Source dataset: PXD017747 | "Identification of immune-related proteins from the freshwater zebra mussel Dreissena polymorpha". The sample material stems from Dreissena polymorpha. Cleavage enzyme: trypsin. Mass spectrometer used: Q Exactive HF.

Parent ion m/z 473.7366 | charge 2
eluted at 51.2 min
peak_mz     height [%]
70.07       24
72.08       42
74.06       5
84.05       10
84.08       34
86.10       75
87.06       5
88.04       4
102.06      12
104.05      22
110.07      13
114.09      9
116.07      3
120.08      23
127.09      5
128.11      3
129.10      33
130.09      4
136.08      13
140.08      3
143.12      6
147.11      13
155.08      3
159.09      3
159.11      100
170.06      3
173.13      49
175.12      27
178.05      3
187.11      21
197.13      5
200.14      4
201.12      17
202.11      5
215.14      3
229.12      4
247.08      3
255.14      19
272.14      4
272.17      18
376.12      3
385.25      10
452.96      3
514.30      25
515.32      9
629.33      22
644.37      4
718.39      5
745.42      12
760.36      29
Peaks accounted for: [(175.12, "y1"), (272.17, "y2"), (385.25, "y3"), (514.30, "y4"), (629.33, "y5"), (760.36, "y6"), (187.11, "b2"), (255.14, "y2-NH3"), (159.11, "a2"), (247.08, "internal-MD"), (376.12, "internal-MDE"), (70.07, "Imm-P"), (72.08, "Imm-V"), (84.05, "Imm-E-H2O"), (86.10, "Imm-L/I"), (88.04, "Imm-D"), (102.06, "Imm-E"), (104.05, "Imm-M")]
Candidate peptides:
1. SVMDELPR (99%)
Modified residues: none
Molecular formula: C39H67N11O14S
Theoretical neutral mass: 945.4590 Da
Intensity explained: 60%
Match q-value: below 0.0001
Observed mass: 945.459 Da
Order taken from the database: S1-V2